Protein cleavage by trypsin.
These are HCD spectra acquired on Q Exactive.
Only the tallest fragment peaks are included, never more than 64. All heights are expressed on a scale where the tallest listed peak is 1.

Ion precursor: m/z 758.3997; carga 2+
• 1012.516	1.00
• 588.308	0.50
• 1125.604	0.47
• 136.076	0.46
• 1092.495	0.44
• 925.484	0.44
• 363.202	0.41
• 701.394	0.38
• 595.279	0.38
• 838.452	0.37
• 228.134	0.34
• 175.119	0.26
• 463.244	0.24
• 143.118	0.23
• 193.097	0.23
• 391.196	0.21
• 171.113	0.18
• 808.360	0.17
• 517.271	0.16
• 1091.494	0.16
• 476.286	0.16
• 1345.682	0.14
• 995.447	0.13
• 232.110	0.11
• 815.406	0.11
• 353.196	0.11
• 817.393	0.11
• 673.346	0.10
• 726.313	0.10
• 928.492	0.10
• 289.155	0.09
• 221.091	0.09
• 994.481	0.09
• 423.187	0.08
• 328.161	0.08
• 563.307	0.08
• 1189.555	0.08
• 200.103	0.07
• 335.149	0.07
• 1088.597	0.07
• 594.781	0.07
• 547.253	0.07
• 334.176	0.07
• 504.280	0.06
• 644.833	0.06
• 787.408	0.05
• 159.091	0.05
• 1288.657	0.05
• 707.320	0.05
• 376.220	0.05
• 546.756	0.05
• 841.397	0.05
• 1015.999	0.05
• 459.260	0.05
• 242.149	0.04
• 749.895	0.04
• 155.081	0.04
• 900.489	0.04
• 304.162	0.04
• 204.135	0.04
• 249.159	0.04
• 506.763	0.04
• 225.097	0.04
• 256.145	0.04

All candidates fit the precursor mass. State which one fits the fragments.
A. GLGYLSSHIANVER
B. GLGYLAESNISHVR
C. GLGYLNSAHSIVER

Chosen: A (GLGYLSSHIANVER). In terms of matched b and y ions, the counts are 22 for A, 13 for B and 14 for C.

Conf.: secure, 99%
Fragment assignments: 136.076: Y immonium | 143.118: a2 | 171.113: b2 | 175.119: y1 | 193.097: int. GY-CO | 221.091: int. GY | 225.097: int. SH | 228.134: b3 | 304.162: y2 | 334.176: int. LGY | 363.202: a4 | 391.196: b4 | 463.244: y8++ | 476.286: a5 | 504.280: b5 | 506.763: y9++ | 517.271: y4 | 563.307: y10++ | 588.308: y5 | 644.833: y11++ | 673.346: y12++ | 701.394: y6 | 749.895: parent-NH3++ | 787.408: a8 | 815.406: b8 | 838.452: y7 | 900.489: a9 | 925.484: y8 | 928.492: b9 | 1012.516: y9 | 1125.604: y10 | 1288.657: y11 | 1345.682: y12